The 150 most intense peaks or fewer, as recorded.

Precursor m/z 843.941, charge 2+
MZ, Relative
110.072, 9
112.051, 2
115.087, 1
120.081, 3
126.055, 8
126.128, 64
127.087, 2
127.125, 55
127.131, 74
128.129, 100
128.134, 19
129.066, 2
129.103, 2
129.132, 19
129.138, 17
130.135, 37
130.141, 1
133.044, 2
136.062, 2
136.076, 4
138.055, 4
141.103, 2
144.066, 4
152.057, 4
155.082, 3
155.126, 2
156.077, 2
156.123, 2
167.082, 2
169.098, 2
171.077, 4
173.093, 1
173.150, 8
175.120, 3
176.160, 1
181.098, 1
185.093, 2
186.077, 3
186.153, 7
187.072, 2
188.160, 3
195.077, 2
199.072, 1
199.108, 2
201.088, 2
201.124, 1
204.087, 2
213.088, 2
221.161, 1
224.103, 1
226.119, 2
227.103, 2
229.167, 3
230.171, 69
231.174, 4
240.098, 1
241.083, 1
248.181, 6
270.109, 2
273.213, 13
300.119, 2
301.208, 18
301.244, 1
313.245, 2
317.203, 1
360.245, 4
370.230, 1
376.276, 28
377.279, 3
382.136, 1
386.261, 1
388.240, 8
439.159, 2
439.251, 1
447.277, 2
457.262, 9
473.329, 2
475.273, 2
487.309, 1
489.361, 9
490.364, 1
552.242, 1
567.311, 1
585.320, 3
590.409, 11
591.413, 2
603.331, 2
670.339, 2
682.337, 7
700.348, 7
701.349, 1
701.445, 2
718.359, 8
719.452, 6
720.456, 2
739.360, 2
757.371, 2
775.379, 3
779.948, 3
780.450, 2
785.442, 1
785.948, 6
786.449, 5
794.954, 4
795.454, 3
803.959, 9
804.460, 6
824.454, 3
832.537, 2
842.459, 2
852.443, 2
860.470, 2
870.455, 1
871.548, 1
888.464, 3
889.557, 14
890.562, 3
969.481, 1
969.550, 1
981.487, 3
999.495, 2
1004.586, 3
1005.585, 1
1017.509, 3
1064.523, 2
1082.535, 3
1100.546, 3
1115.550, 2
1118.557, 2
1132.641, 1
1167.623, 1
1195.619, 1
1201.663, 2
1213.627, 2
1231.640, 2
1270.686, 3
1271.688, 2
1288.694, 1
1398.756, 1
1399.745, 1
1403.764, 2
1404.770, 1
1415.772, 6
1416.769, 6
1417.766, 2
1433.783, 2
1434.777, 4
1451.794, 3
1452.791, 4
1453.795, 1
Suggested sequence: [+229.1629]-ASS[+79.9663]QDGLETLK[+229.1629], probability 98%
Calculated monoisotopic mass: 1685.8643 Da
Intensity explained: 69%
Source protein: Nuclear protein MDM1 (Mdm1, Q9D067)
Protein positions: 554-564
Organism: Mus musculus
Observed mass: 1685.867 Da
Order not fixed by the main ion series: none
Interpreted peaks: 126.13 = tag reporter, 127.13 = tag reporter, 127.13 = tag reporter, 128.13 = tag reporter, 128.13 = tag reporter, 129.13 = tag reporter, 129.14 = tag reporter, 130.14 = tag reporter, 130.14 = tag reporter, 230.17 = tag ion, 231.17 = tag ion iso1, 273.21 = a1, 301.21 = b1, 360.25 = a2, 370.23 = b2-H2O, 376.28 = y1, 377.28 = y1 iso1, 388.24 = b2, 457.26 = b3-H3PO4, 489.36 = y2, 490.36 = y2 iso1, 585.32 = b4-H3PO4, 590.41 = y3, 591.41 = y3 iso1, 700.35 = b5-H3PO4, 701.35 = b5-H3PO4 iso1, 701.45 = y4-H2O, 719.45 = y4, 720.46 = y4 iso1, 757.37 = b6-H3PO4, 794.95 = prec-H3PO4 2+, 795.45 = prec-H3PO4 2+ iso1, 832.54 = y5, 870.46 = b7-H3PO4, 871.55 = y6-H2O, 889.56 = y6, 890.56 = y6 iso1, 999.50 = b8-H3PO4, 1004.59 = y7, 1005.59 = y7 iso1, 1100.55 = b9-H3PO4, 1132.64 = y8, 1201.66 = y9-H3PO4, 1213.63 = b10-H3PO4, 1288.69 = y10-H3PO4

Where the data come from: The biological material was derived from Mus musculus. Sample details: strain: C57BL/6J; material: pancreatic islets.